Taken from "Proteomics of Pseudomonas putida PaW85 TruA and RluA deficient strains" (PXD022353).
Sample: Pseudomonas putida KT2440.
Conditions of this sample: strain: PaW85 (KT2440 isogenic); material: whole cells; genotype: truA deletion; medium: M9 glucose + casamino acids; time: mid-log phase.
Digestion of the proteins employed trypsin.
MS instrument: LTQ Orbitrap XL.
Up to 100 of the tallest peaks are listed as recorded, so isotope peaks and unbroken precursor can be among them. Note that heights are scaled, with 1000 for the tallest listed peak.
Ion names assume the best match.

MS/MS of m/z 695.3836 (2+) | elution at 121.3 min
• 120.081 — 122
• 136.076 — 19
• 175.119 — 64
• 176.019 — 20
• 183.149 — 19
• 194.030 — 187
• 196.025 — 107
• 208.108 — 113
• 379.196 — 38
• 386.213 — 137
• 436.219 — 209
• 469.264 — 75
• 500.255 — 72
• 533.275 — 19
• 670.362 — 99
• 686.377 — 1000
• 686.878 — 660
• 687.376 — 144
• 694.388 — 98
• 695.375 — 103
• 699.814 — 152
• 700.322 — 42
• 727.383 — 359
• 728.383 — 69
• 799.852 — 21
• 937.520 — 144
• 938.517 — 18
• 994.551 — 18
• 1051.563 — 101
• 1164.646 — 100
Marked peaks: 175.119 (y1), 208.108 (b2-H2O), 379.196 (b4-NH3), 386.213 (y3), 436.219 (b5-NH3), 469.264 (y9 2+), 500.255 (y4), 533.275 (b6-NH3), 670.362 (y6), 686.377 (parent-H2O 2+), 686.878 (parent-H2O 2+ isotope), 687.376 (parent-H2O 2+ 2nd isotope), 727.383 (y7), 728.383 (y7 isotope), 937.520 (y9), 938.517 (y9 isotope), 994.551 (y10), 1051.563 (y11), 1164.646 (y12)
Suggested sequence: QPLGGPLGGINPNR
Confidence in the match: secure
Could also be: none close
Mods: none | Intensity explained: 79% | Bond coverage: 9 of 13 | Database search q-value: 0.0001 | Protein match: Homogentisate 1,2-dioxygenase (hmgA, Q88E47) | Order not fixed by the main ion series: Q1-P2, P6-L7, G9-I10, P12-N13